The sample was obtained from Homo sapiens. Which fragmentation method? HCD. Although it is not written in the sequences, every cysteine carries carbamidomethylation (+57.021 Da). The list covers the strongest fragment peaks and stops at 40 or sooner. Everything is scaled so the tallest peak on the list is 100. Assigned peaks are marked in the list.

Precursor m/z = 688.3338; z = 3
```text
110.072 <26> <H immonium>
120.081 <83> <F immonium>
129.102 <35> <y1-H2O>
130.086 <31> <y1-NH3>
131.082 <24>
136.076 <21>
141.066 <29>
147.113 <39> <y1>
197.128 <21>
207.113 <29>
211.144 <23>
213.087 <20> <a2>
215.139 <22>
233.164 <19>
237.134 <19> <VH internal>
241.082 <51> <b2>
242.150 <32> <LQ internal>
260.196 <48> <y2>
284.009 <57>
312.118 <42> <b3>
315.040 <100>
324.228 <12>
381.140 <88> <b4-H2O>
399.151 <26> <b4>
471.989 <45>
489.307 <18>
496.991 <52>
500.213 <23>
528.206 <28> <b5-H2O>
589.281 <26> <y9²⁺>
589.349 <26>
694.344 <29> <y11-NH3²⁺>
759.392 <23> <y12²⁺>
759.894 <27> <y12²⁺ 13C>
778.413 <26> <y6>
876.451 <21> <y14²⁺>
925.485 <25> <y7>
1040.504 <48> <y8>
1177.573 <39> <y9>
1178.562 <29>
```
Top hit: [Gln->pyro-Glu]-QEASFLQVHDFFQQDLK
Probability: 0.99
Theoretical neutral mass: 2061.9796 Da; Error: -0.0 ppm; Matched intensity: 60%; Protein match: Voltage-dependent calcium channel gamma-4 subunit (CACNG4, Q9UBN1); Position in protein: 296-312; Observed mass: 2061.980 Da; Residues whose order the peaks leave open: Q1-E2, L6-V8, F12-D15